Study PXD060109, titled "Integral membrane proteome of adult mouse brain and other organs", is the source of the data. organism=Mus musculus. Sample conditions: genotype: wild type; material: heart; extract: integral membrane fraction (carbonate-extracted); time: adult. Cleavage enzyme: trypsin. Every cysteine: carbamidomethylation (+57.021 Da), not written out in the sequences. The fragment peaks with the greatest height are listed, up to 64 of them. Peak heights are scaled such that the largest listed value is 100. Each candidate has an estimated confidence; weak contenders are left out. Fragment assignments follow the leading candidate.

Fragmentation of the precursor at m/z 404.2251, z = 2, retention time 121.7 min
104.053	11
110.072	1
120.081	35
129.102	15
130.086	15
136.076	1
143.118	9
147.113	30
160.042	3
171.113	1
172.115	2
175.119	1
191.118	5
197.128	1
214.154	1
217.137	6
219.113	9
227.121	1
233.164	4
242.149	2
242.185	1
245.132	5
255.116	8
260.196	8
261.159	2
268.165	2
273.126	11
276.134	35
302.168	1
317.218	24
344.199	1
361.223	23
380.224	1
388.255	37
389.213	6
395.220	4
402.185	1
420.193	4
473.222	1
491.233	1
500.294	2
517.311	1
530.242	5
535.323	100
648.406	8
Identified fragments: [(147.11, "y1"), (260.20, "y2"), (317.22, "y3"), (388.26, "y4"), (535.32, "y5"), (268.17, "y5++"), (648.41, "y6"), (160.04, "b1"), (273.13, "b2"), (420.19, "b3"), (491.23, "b4"), (129.10, "y1-H2O"), (130.09, "y1-NH3"), (242.19, "y2-H2O"), (255.12, "b2-H2O"), (402.19, "b3-H2O"), (473.22, "b4-H2O"), (530.24, "b5-H2O"), (245.13, "a2"), (395.22, "precursor-H2O++"), (143.12, "GI-CO internal"), (171.11, "GI internal"), (191.12, "FA-CO internal"), (219.11, "FA internal"), (233.16, "IF-CO internal"), (242.15, "AGI internal"), (261.16, "IF internal"), (276.13, "FAG internal"), (104.05, "M immonium"), (120.08, "F immonium")]
Sequences that fit:
1) (+27.99)-MIFAGIK	70%
Measured neutral mass: 806.436 Da